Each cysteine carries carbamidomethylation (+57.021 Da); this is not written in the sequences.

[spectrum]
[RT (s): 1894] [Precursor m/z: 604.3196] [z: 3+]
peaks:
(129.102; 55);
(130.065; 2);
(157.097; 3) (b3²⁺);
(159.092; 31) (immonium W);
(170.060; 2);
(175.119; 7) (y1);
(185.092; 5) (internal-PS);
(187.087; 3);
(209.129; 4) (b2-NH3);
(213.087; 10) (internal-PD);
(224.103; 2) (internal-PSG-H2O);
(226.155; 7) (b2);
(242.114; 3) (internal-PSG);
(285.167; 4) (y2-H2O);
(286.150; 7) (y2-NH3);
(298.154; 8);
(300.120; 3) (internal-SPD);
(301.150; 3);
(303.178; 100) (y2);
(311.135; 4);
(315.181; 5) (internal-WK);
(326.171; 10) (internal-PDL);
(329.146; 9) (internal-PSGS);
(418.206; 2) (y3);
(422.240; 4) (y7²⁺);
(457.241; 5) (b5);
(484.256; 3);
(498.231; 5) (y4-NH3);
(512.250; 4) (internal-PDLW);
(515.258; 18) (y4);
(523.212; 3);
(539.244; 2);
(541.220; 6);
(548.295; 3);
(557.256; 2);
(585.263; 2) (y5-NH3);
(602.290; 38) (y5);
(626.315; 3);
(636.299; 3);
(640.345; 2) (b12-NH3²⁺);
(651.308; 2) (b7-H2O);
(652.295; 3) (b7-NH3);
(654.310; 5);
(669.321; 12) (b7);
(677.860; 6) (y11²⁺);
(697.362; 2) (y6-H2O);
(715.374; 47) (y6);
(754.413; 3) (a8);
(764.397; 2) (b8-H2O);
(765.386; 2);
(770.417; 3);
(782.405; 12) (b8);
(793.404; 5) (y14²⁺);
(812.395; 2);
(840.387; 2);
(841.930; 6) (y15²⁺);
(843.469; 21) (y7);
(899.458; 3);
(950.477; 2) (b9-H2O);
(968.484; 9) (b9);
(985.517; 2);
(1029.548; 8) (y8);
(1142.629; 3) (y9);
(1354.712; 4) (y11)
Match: KPSGSPDLWKLSPDQR (99%)
Modifications: none
Calculated mass: 1809.9373 Da
Precursor neutral mass: 1809.937 Da

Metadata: How were the ions fragmented? By HCD. The peptides are synthetic standards.